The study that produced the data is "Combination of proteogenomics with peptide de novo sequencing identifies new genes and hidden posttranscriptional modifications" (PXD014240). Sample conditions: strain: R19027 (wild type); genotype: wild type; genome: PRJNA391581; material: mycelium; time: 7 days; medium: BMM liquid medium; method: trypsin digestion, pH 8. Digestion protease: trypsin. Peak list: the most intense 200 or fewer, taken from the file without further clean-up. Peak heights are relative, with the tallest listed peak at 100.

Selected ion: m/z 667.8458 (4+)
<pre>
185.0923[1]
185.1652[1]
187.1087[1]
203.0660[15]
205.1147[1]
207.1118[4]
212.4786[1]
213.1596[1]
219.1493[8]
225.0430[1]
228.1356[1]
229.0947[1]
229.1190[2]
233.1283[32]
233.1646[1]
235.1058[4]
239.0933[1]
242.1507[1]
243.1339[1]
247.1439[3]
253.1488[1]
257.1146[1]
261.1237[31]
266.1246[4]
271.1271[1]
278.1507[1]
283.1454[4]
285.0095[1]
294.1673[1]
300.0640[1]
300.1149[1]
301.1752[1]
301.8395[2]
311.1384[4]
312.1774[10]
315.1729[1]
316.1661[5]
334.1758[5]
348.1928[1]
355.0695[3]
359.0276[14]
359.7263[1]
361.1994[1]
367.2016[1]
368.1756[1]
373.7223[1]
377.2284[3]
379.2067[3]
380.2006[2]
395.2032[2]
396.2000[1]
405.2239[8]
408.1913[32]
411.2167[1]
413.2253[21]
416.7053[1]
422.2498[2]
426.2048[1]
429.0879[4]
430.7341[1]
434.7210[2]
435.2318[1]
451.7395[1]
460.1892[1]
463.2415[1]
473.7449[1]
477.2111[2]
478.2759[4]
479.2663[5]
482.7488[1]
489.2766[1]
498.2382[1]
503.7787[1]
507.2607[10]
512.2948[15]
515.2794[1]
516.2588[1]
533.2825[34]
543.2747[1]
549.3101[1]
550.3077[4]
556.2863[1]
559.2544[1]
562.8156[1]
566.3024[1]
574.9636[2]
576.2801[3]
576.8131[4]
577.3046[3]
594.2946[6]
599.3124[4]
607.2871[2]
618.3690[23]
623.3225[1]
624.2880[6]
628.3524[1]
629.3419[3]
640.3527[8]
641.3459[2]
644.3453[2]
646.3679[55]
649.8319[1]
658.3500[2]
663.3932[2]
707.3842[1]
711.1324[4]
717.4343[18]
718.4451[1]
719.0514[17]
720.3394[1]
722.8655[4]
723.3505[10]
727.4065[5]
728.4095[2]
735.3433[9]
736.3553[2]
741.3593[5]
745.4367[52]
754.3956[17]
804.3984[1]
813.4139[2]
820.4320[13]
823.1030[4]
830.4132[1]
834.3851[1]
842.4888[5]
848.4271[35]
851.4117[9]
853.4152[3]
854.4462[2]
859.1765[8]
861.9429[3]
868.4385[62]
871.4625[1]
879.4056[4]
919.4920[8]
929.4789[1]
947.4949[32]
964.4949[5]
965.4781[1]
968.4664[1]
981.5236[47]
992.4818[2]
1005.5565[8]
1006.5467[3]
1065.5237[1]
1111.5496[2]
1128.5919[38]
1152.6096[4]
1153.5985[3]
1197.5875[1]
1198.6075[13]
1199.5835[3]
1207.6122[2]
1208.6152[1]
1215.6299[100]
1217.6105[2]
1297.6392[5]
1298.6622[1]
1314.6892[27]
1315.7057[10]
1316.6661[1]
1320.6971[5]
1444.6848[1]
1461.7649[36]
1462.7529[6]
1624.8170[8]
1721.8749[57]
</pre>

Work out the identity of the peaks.
312.1774 y2 +HR; 413.2253 y3 +T; 512.2948 y4 +V; 640.3527 y5 +Q; 754.3956 y6 +N; 868.4385 y7 +N; 434.7210 y7++; 981.5236 y8 +I; 1128.5919 y9 +F; 1215.6299 y10 +S; 1314.6892 y11 +V; 1461.7649 y12 +F; 1624.8170 y13 +Y; 1721.8749 y14 +P; 203.0660 b2 +SD; 607.2871 b6; 735.3433 b7 +Q; 368.1756 b7++; 848.4271 b8 +L; 947.4949 b9 +V; 1207.6122 b11 +PY; 294.1673 y2-H2O; 396.2000 y3-NH3; 623.3225 y5-NH3; 851.4117 y7-NH3; 426.2048 y7-NH3++; 964.4949 y8-NH3; 482.7488 y8-NH3++; 556.2863 y9-NH3++; 1198.6075 y10-NH3; 599.3124 y10-H2O++; 722.8655 y12-NH3++; 804.3984 y13-NH3++; 830.4132 b8-H2O; 929.4789 b9-H2O; 820.4320 a8; 185.1652 LV-CO internal; 187.1087 VS internal; 207.1118 SF-CO internal; 213.1596 LV internal; 219.1493 FV-CO internal; 228.1356 IN internal; 229.0947 NN internal; 233.1283 PY-CO internal; 235.1058 SF internal; 242.1507 QL internal; 247.1439 FV internal; 261.1237 PY internal; 266.1246 HQ internal; 283.1454 YF-CO internal; 311.1384 YF internal; 316.1661 FVS-H2O internal; 334.1758 FVS internal; 348.1928 SFI internal; 379.2067 LHQ internal; 405.2239 PGLH internal; 408.1913 PYF internal; 478.2759 HQLV internal; 507.2607 VPYF internal; 533.2825 PGLHQ internal; 594.2946 PYFVS internal; 646.3679 PGLHQL internal; 741.3593 PYFVSF internal; 1208.6152 b11 13C

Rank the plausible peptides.
#1 SDPGLHQLVPYFVSFINNQVTHR 99%

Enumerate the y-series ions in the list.
y2, y3, y4, y5, y6, y7, y8, y9, y10, y11, y12, y13 and y14.

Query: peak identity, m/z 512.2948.
The ion at m/z 512.2948 is y4, corresponding to the last 4 residues (VTHR), charge 1+.

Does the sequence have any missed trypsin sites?
None were missed.

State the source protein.
TBP-associated factor 6 (SMACR_05148, A0A8S8ZQZ1), residues 222 to 244.